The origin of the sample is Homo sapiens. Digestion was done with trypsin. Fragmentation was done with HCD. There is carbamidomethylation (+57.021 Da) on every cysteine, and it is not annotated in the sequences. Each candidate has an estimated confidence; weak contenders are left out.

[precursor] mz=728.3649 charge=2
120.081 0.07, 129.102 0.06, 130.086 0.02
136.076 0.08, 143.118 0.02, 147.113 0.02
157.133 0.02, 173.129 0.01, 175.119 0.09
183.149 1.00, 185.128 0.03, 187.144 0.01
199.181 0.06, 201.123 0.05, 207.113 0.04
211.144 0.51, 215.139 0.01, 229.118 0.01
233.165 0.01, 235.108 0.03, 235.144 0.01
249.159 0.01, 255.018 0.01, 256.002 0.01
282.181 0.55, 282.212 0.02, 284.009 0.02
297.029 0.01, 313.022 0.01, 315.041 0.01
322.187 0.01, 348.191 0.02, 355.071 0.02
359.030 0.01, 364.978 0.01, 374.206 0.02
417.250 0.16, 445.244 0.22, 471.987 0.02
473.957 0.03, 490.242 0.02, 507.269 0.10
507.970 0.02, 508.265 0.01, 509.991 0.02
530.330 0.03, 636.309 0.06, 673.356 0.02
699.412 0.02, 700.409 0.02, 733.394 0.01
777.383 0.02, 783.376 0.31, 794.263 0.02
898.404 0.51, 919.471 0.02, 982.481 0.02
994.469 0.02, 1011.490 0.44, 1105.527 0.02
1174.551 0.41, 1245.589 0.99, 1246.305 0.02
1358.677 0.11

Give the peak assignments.
y1 +R 175.119
y2 +F 322.187
y4 +NA 507.269
y5 +E 636.309
y6 +F 783.376
y7 +D 898.404
y8 +I 1011.490
y9 +Y 1174.551
y10 +A 1245.589
y11 +I 1358.677
b2 +PI 211.144
b3 +A 282.181
b4 +Y 445.244
b6 +ID 673.356
y4-17 490.242
y8-17 994.469
a2 183.149
a4 417.250
internal IA-28 157.133
internal IA 185.128
internal ID-28 201.123
internal AY-28 207.113
internal ID 229.118
internal AY 235.108
internal IAY 348.191
immonium F 120.081
immonium Y 136.076

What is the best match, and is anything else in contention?
PIAYIDFENAFR (99%)

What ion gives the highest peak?
m/z 183.149 is a2: the first 2 residues (PI), charge 1+, minus CO.

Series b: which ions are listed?
b2, b3, b4 and b6.

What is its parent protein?
Fidgetin-like protein 1 (FIGNL1, Q6PIW4), residues 638 to 649.

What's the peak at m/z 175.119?
m/z 175.119, ion y1, the last residue (R), charge 1+.